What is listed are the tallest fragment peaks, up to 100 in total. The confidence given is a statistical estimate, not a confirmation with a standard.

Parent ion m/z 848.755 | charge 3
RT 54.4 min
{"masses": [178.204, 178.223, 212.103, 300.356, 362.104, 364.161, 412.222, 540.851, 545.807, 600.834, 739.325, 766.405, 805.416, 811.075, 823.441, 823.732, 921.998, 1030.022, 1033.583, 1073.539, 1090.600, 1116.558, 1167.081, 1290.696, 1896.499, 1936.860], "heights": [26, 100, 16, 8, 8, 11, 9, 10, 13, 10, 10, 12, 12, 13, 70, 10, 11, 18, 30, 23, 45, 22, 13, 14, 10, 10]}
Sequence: NPTSSSEFYK(+114.04)AQGPLPNQHSLK
Match confidence: 0.60
Competing matches: none of these 0.40
Precursor neutral mass: 2543.243 Da
Identified fragments: [(212.103, "b2"), (412.222, "y7(2+)"), (545.807, "y10(2+)"), (600.834, "y11-18(2+)"), (823.441, "y7"), (1033.583, "y9"), (1090.600, "y10"), (1116.558, "y19(2+)"), (1167.081, "y20(2+)")]

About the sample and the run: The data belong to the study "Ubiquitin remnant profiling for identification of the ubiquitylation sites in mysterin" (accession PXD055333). In terms of species, the sample is from Homo sapiens. The sample: strain: HEK293T; material: cells; genotype: mysterin RZ finger mutant (H4509A) overexpression; extract: K-ε-GG ubiquitin remnant peptide enrichment. Digestion enzyme: trypsin. Run on Orbitrap Fusion Lumos, fragmented with HCD.